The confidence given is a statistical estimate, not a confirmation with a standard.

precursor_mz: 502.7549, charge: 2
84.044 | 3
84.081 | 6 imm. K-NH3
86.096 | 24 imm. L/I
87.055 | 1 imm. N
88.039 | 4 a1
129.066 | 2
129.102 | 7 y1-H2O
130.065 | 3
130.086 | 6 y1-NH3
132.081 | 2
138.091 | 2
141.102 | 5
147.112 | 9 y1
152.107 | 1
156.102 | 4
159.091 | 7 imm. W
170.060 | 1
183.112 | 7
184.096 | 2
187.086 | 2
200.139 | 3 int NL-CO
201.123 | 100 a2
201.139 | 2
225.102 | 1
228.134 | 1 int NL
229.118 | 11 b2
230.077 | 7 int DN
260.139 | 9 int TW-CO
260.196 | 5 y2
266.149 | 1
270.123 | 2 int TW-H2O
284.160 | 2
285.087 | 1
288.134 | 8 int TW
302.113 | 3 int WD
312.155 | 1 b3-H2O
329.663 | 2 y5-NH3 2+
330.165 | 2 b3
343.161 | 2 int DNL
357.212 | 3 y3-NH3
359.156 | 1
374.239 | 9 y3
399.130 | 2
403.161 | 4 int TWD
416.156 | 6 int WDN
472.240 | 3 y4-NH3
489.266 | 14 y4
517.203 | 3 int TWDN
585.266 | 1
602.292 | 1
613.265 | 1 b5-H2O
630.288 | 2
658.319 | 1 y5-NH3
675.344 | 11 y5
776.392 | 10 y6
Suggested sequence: DLTWDNLK
P(correct): 0.99
Chemical formula: C45H69N11O15; Calculated monoisotopic mass: 1003.4975 Da; Precursor error: -2.2 ppm; Matched intensity: 85%; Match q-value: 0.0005; Protein match: Serotransferrin (TF, P02787); Location: 457-464; Organism: Homo sapiens; Observed mass: 1003.495 Da; Order not fixed by the main ion series: D1-L2

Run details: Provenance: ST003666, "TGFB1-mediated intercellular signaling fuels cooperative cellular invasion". Sample species: Homo sapiens. The sample: material: conditioned medium; strain: follower subpopulation. Protease: trypsin. Instrument and fragmentation method: Thermo Orbitrap Fusion Lumos Tribrid, HCD.